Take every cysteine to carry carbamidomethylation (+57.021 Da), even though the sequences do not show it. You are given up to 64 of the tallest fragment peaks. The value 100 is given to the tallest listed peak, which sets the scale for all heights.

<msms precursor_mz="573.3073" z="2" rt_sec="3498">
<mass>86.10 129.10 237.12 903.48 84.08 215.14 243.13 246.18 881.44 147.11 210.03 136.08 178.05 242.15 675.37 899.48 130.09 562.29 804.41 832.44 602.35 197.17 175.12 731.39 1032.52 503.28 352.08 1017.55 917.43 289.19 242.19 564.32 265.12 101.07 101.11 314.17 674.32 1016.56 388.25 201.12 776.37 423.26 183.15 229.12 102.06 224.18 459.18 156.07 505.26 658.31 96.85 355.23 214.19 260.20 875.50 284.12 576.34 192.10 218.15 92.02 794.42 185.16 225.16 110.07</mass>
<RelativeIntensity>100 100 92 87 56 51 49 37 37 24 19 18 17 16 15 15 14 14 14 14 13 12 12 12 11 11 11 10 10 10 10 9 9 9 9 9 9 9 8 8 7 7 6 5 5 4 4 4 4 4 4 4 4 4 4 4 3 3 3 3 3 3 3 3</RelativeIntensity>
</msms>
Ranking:
1. IEATEVDVAAK (prob. 99%)
Modifications: none
Theoretical neutral mass: 1144.5976 Da
Precursor error: +2.2 ppm
Matched intensity: 56%
Bonds covered: 10 of 10
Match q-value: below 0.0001
Protein's organism: Pseudomonas aeruginosa
Precursor neutral mass: 1144.600 Da
Fragment annotation: {"84.08": "immonium K-NH3", "86.10": "immonium L/I", "101.11": "immonium K", "102.06": "immonium E", "129.10": "y1-H2O", "130.09": "y1-NH3", "147.11": "y1", "201.12": "y2-NH3", "215.14": "a2", "218.15": "y2", "242.15": "internal VAA", "243.13": "b2", "289.19": "y3", "314.17": "b3", "388.25": "y4", "503.28": "y5", "602.35": "y6", "731.39": "y7", "832.44": "y8", "903.48": "y9", "1032.52": "y10"}

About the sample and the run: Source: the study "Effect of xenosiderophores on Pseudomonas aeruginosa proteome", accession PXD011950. The biological source of the sample is Pseudomonas aeruginosa PAO1. Sample conditions: strain: PAO1; material: cell lysate; medium: iron-starvation medium. Enzyme: trypsin. Acquisition was done on Q Exactive.